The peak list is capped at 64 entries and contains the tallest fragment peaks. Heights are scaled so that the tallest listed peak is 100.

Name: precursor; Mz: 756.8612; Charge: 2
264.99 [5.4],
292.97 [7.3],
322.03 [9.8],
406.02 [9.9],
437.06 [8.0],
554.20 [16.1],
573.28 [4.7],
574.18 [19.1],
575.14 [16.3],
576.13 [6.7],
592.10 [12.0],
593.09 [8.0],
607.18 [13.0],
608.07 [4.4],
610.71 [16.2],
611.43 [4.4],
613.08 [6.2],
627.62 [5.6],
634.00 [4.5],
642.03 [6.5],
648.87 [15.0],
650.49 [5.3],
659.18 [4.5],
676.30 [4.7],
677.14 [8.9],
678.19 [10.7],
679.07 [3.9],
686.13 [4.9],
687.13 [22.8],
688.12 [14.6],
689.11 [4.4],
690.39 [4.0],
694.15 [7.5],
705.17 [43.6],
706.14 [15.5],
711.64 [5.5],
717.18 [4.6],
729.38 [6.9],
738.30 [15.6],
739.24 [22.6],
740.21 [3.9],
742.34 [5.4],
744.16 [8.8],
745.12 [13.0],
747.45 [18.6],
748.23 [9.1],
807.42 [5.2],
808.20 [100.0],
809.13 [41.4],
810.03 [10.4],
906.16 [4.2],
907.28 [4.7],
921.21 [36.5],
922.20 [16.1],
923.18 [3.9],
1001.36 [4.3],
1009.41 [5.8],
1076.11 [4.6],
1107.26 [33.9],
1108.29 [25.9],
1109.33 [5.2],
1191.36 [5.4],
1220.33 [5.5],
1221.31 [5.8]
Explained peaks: y2 at 322.03, y3 at 437.06, y5 at 607.18, y6 at 694.15, y8 at 808.20, y9 at 921.21, y10 at 1107.26, y10++ at 554.20, y11++ at 610.71, b2 at 292.97, b3 at 406.02, b4 at 592.10, b5 at 705.17, b8 at 906.16, b11 at 1191.36, b4-H2O at 574.18, b5-H2O at 687.13, b6-H2O at 744.16, a2 at 264.99, y6-NH3 or a5 at 677.14, y5 isotope at 608.07, b5 isotope at 706.14, y8 isotope at 809.13, y9 isotope at 922.20, y10 isotope at 1108.29
Leading candidate: EYIWIGGSGLDM[+15.9949]R, 0.99
Mass error: -0.0 ppm | Intensity explained: 62% | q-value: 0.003 | Neutral mass: 1511.708 Da | Peptide ends: one end was not made by the enzyme | Residues whose order the peaks leave open: E1-Y2, G9-L10, M12-R13

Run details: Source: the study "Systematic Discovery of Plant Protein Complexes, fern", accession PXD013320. Origin (species): Ceratopteris richardii. Recorded for this sample: run type: fraction series; material: frond extract; extract: native extract, size exclusion chromatography. Digestion protease: trypsin. The mass spectrometer used for acquisition was Orbitrap Fusion. The fragment scans are low resolution (about ±0.5 m/z).